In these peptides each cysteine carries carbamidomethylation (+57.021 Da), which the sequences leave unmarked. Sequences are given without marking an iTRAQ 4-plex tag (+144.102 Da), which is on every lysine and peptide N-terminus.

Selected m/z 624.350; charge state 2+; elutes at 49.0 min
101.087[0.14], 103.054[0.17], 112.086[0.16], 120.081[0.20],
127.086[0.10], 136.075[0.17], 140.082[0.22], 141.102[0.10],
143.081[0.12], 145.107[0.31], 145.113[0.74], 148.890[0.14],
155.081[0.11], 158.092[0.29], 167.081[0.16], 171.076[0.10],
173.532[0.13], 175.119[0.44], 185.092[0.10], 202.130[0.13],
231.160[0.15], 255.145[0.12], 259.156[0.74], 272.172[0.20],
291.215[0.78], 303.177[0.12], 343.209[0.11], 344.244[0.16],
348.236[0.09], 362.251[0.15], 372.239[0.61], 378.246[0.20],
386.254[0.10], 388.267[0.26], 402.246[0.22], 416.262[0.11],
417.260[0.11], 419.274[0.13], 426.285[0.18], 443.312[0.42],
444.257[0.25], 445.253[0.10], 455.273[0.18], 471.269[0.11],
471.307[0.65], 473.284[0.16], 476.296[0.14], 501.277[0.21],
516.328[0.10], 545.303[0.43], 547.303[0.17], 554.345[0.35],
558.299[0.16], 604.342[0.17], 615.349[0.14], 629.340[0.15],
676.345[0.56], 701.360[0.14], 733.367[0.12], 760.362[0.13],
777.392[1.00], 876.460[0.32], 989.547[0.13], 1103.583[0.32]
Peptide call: NLVTMTTAPR
Posterior probability: 0.99
Modified residues: only the fixed ones; Elemental formula: C50[13C]3H94N15[15N]O16S; Monoisotopic mass: 1246.6825 Da; Intensity explained: 49%; Protein match: Amine oxidase [copper-containing] 3 (AOC3, Q16853); Location: 207-216; Precursor neutral mass: 1246.685 Da; Residues the ladder does not order: none
Fragment assignments:
* 175.119 = y1 +R
* 272.172 = y2 +P
* 343.209 = y3 +A
* 444.257 = y4 +T
* 545.303 = y5 +T
* 676.345 = y6 +M
* 777.392 = y7 +T
* 876.460 = y8 +V
* 989.547 = y9 +L
* 259.156 = b1 +N
* 372.239 = b2 +L
* 471.307 = b3 +V
* 158.092 = y1-NH3
* 255.145 = y2-NH3
* 760.362 = y7-NH3
* 554.345 = b4-H2O
* 231.160 = a1
* 344.244 = a2
* 443.312 = a3
* 615.349 = parent-H2O++
* 112.086 = imm(R-NH3)

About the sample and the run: The origin of the sample is Homo sapiens. Sample conditions: material: brain vessel tissue; groups in itraq mix: control and three intracranial aneurysm subgroups (pooled). enzyme=trypsin. Recorded with HCD fragmentation (instrument: LTQ Orbitrap).